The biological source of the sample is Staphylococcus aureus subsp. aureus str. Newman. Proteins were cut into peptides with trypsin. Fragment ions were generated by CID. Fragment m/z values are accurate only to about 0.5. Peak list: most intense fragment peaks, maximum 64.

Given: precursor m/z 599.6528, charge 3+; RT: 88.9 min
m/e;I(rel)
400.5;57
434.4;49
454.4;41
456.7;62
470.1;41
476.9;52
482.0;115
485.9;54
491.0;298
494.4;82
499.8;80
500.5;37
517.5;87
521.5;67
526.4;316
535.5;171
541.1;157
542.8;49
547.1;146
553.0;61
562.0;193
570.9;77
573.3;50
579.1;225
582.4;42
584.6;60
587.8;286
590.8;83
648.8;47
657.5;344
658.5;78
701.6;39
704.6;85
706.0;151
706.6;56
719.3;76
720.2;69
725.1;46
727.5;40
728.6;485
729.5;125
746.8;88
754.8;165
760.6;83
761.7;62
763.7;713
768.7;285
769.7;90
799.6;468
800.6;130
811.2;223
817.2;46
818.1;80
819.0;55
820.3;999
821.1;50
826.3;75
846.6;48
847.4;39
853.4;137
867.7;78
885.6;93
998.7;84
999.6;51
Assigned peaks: 494.4 y4; 657.5 y5 +Y; 728.6 y6 +A; 799.6 y7 +A; 584.6 y11²⁺; 706.0 y13²⁺ +DK; 763.7 y14²⁺ +D; 820.3 y15²⁺ +L; 885.6 b9; 998.7 b10 +I; 499.8 b10²⁺; 535.5 b11²⁺ +A; 811.2 y15-H2O²⁺; 491.0 b10-H2O²⁺; 526.4 b11-H2O²⁺; 562.0 b12-H2O²⁺; 760.6 b15-H2O²⁺; 547.1 y10-H2O²⁺ or y15³⁺; 658.5 y5 isotope; 729.5 y6 isotope; 800.6 y7 isotope; 999.6 b10 isotope
Candidate: GTLDDKGPTIAAYYAIK, firm, 99%
Monoisotopic mass: 1795.9356 Da
Mass error: +0.5 ppm
Intensity explained: 61%
Backbone bonds with an ion: 9 of 16
From protein: Putative dipeptidase SAV1751 (SAV1751, Q7A2R1)
Species: Staphylococcus aureus
Order not fixed by the main ion series: G1-T2, D5-K6, G7-T9, Y14-K17